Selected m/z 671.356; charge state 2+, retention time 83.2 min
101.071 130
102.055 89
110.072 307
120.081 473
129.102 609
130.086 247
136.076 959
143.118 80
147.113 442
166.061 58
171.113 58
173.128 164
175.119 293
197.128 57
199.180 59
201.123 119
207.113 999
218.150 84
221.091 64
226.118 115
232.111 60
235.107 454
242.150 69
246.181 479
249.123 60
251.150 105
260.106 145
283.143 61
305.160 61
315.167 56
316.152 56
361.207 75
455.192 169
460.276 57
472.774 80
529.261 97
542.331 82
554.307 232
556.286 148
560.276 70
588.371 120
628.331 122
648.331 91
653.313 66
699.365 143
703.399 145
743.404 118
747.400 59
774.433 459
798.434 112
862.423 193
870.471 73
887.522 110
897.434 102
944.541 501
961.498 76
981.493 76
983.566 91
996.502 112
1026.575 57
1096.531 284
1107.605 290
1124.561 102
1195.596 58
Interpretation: SFYGIADKVDVK (confidence 0.99)
PTMs: none | Elemental formula: C62H96N14O19 | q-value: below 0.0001 | Neutral mass: 1340.697 Da
Fragment assignments: {"120.081": "Imm-F", "129.102": "y1-H2O", "130.086": "y1-NH3", "136.076": "Imm-Y", "143.118": "internal-GI-CO", "147.113": "y1", "171.113": "internal-GI", "207.113": "a2", "221.091": "internal-YG", "235.107": "b2", "242.150": "internal-GIA", "246.181": "y2", "315.167": "internal-ADK", "361.207": "y3", "455.192": "b4", "460.276": "y4", "472.774": "y9^2+", "554.307": "y10^2+", "588.371": "y5", "703.399": "y6", "774.433": "y7", "887.522": "y8", "944.541": "y9", "1096.531": "b10", "1107.605": "y10", "1195.596": "b11"}

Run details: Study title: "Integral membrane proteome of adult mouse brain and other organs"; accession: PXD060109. The material is from Mus musculus. The sample: genotype: wild type; material: spleen; extract: integral membrane fraction (carbonate-extracted); time: adult. Proteolysis: trypsin.